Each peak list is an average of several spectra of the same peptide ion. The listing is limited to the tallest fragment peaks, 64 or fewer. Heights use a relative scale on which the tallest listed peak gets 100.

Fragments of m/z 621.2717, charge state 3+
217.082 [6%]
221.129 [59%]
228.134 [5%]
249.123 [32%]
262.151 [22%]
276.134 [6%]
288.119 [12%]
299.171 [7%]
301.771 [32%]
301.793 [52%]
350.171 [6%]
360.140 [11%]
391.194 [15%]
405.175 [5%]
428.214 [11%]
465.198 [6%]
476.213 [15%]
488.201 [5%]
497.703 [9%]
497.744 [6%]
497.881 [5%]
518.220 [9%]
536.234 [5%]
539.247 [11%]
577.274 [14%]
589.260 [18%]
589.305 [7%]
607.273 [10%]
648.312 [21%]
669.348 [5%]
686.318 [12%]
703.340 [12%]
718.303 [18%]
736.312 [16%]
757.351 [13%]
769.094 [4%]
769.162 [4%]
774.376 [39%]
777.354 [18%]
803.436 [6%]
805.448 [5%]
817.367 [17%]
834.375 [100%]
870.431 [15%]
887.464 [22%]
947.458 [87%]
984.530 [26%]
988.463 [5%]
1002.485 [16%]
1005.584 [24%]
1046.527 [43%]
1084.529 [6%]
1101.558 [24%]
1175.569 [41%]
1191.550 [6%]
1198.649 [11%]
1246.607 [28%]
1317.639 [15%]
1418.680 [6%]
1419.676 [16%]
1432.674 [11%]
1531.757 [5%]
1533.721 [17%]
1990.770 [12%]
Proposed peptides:
* TFT[Phospho]DAAEVIGEAWESR [80%]
* T[Phospho]FTDAAEVIGEAWESR [20%]
Source protein: Methionine--tRNA ligase (metG, P00959); Organism: Escherichia coli
Peak annotations for the first candidate:
217.08 → internal ES
221.13 → a2
249.12 → b2
262.15 → y2
391.19 → y3
518.22 → b5-H3PO4
577.27 → y4
589.26 → b6-H3PO4
648.31 → y5
718.30 → b7-H3PO4
777.35 → y6
817.37 → b8-H3PO4
834.38 → y7
947.46 → y8
1046.53 → y9
1175.57 → y10
1246.61 → y11
1317.64 → y12
1432.67 → y13

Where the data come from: The sample material stems from Escherichia coli. Fragment ions were generated by HCD.